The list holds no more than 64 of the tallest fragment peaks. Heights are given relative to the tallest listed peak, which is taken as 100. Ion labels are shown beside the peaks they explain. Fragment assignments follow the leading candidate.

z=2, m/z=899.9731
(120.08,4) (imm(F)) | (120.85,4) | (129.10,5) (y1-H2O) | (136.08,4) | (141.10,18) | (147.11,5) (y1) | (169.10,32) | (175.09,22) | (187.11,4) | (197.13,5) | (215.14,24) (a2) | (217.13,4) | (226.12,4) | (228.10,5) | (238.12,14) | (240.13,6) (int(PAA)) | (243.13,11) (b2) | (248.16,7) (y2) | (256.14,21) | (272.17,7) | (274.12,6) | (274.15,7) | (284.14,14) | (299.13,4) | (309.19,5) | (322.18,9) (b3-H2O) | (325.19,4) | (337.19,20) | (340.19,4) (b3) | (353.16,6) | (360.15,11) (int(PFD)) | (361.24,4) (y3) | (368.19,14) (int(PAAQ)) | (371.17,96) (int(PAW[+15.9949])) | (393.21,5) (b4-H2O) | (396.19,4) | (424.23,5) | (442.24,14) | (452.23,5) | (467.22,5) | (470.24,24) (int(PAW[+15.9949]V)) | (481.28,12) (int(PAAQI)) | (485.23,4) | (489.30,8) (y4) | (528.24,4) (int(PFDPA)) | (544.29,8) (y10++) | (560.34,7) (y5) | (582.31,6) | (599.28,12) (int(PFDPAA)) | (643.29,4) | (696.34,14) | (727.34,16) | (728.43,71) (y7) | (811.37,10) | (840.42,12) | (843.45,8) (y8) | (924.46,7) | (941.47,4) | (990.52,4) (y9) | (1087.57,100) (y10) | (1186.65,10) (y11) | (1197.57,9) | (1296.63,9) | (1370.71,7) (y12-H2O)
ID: EIPAW[+15.9949]VPFDPAAQITK
Posterior probability: 0.75
Close rivals: something unlisted (0.25)

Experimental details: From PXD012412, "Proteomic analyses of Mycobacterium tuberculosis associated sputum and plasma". The study's record names Mycobacterium tuberculosis and Homo sapiens. Conditions of this sample: extract: FASP tryptic digest. The digestion used trypsin. Data were collected with HCD fragmentation on Q Exactive.